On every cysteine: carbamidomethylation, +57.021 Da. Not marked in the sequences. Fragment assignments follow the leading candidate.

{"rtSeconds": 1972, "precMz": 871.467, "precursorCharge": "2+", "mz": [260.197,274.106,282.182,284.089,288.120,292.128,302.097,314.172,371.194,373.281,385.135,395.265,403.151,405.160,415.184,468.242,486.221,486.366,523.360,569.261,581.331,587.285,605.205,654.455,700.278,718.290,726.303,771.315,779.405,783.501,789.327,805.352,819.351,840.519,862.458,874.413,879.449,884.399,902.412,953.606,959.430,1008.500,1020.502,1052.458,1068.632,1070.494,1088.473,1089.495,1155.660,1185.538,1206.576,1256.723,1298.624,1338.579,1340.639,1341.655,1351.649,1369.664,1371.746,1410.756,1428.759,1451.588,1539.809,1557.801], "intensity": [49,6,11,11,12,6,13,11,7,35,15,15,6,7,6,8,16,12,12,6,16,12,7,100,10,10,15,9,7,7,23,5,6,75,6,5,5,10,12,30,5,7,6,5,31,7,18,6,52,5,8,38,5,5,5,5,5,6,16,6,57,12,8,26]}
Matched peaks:
y2 +KL 260.197
y3 +L 373.281
y4 +I 486.366
y6 +PA 654.455
y7 +E 783.501
y8 +G 840.519
y9 +I 953.606
y10 +D 1068.632
y11 +S 1155.660
y12 +T 1256.723
y13 +D 1371.746
y14 +G 1428.759
y15 +E 1557.801
y15²⁺ 779.405
b3 +ALE 314.172
b4 +G 371.194
b5 +D 486.221
b8 +TSD 789.327
b9 +I 902.412
b10 +G 959.430
b11 +E 1088.473
b12 +P 1185.538
y14-H2O 1410.756
b6-H2O 569.261
b8-H2O 771.315
b9-H2O 884.399
b14-H2O 1351.649
a9 874.413
parent-H2O²⁺ 862.458
internal GDT 274.106
internal PAI 282.182
internal EGD-H2O 284.089
internal EGD 302.097
internal PAIL 395.265
internal LEGD 415.184
internal PAILK 523.360
Likeliest peptide: ALEGDTSDIGEPAILKL (confidence 99%)
Formula: C76H128N18O28
Calculated mass: 1740.9145 Da
Bond coverage: 14 of 16
Neutral mass: 1740.919 Da
Residues the ladder does not order: A1-L2, K16-L17

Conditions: The sample derives from Myxococcus xanthus DK 1622. The sample: strain: DK1622 background; material: cells. Proteins were subjected to digestion with trypsin. Fragmentation by HCD; spectra measured on Orbitrap Exploris 480.